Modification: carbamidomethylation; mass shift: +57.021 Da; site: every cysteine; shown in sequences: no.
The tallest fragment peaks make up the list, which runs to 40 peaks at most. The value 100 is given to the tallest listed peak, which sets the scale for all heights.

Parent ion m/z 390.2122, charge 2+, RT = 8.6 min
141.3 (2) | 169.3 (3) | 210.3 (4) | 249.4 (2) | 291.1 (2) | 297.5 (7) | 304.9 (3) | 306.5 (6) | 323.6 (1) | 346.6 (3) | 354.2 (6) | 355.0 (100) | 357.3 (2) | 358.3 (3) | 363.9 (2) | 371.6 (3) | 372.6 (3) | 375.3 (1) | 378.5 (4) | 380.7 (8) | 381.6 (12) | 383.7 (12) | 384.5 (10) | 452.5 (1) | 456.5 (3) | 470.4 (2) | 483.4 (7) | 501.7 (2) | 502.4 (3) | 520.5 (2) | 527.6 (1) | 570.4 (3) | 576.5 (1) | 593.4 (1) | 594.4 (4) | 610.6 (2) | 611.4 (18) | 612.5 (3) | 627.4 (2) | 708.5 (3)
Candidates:
1) APQCLGK(+6) (prob. 0.99)
PTMs: a heavy SILAC label on K7; Molecular formula: C26[13C]6H56N10O10S; Monoisotopic mass: 778.4103 Da; Precursor mass error: -0.6 ppm; Cleavages seen: 5 of 6; Protein: Heterogeneous nuclear ribonucleoprotein U (HNRNPU, Q00839); Residues: 559-565; Observed mass: 778.410 Da
Ion assignments:
  210.3 y2
  483.4 y4
  611.4 y5
  708.5 y6
  355.0 y6 2+
  169.3 b2
  570.4 b5
  627.4 b6
  594.4 y5-NH3
  141.3 a2
  381.6 p-H2O 2+
  612.5 y5 iso1

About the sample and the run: Sample from Homo sapiens. Conditions of this sample: strain: HCT116; material: cells; treatment: anti-FLAG immunoprecipitation (iChIP of p16INK4A locus). Proteolytic enzyme: trypsin. Acquisition details: instrument LTQ Orbitrap Velos, fragmentation CID. Fragment m/z values are accurate only to about 0.5.